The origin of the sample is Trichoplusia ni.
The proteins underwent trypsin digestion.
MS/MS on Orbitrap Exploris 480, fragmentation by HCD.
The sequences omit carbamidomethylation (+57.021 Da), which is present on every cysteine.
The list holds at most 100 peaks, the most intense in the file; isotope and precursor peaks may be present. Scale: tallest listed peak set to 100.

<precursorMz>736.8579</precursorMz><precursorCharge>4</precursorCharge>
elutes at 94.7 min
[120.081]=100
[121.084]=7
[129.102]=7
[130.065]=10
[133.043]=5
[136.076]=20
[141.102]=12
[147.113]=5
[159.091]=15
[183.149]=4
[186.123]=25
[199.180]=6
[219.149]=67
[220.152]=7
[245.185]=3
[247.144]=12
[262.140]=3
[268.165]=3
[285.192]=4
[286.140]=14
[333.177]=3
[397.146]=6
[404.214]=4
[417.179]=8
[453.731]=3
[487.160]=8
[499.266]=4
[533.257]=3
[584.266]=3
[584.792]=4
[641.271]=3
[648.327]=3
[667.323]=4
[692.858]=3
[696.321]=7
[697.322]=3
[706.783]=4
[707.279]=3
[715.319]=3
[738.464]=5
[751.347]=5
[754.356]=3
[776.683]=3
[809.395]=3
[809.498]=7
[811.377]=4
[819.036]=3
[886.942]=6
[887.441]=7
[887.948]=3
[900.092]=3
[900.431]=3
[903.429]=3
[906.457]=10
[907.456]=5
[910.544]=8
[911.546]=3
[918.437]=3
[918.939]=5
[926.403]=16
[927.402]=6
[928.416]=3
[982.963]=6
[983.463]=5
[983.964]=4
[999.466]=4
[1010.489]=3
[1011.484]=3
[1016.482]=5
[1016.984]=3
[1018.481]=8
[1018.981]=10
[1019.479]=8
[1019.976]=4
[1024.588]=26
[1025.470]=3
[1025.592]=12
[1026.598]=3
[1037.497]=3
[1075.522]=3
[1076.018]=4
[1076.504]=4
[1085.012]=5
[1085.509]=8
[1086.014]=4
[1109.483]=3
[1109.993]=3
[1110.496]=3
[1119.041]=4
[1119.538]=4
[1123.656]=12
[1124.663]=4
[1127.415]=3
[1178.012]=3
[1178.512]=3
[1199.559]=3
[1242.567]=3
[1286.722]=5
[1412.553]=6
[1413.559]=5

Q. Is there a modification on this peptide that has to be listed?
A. No reportable modification.

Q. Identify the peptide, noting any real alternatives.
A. FVDGLMIHSGDPCNDYVNTATRHVLL
Match confidence: 0.99
Other possibilities: none found

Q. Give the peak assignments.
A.
120.081  imm F
121.084  imm F isotope
133.043  imm C(cam)
136.076  imm Y
219.149  a2
220.152  a2 isotope
245.185  y2
247.144  b2
286.140  internal-DGL
397.146  internal-HSGD
417.179  internal-DGLM
487.160  internal-DPCN
692.858  y12-NH3(2+)
715.319  b13(2+)
738.464  y6
809.498  y7
886.942  y15(2+)
887.441  y15(2+) isotope
887.948  y15(2+) 2nd isotope
900.092  y24(3+)
900.431  y24(3+) isotope
910.544  y8
911.546  y8 isotope
1016.482  y18(2+)
1016.984  y18(2+) isotope
1024.588  y9
1025.592  y9 isotope
1026.598  y9 2nd isotope
1076.504  y19-NH3(2+)
1085.012  y19(2+)
1085.509  y19(2+) isotope
1086.014  y19(2+) 2nd isotope
1123.656  y10
1124.663  y10 isotope
1286.722  y11

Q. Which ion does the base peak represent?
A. m/z 120.081 is assigned as imm F, that is, the immonium ion of phenylalanine.